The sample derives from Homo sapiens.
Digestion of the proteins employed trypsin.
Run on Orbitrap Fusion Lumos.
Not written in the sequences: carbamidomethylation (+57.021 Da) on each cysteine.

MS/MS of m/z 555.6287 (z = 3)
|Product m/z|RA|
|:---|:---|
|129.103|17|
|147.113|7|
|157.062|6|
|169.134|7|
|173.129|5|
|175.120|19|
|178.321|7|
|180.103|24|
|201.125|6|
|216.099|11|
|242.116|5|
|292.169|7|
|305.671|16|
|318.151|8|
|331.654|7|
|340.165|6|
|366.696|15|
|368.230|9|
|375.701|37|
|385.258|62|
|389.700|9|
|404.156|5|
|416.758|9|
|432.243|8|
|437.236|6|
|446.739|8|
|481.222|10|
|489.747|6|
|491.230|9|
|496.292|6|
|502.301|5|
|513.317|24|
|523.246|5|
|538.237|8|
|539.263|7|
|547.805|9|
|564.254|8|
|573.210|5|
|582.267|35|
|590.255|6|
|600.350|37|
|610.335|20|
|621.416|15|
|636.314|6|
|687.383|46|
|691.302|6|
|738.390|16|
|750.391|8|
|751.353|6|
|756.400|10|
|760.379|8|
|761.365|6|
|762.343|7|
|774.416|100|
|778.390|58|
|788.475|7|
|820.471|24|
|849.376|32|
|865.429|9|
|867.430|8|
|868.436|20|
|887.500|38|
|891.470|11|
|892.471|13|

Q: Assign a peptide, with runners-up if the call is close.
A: SQQHTPVLSSSQPLR (prob. 99%)

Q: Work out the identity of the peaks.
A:
173.129  LS-CO internal
175.120  y1
201.125  LS internal
216.099  b2
292.169  y5-NH3^2
331.654  b6-NH3^2
340.165  b6^2
368.230  y3-NH3
385.258  y3
389.700  b7^2
437.236  b8-H2O^2
481.222  b4
496.292  y4-NH3
513.317  y4
564.254  b5-H2O
582.267  b5
600.350  y5
687.383  y6
750.391  a7
756.400  y7-H2O
760.379  b7-H2O
761.365  b7-NH3
774.416  y7
778.390  b7
887.500  y8
891.470  b8
892.471  b8+i

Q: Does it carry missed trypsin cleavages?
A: There are none.

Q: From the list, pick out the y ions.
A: y1, y3, y4, y5, y6, y7 and y8.

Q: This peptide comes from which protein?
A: TATA box-binding protein-associated factor RNA polymerase I subunit C (TAF1C, Q15572), residues 848 to 862.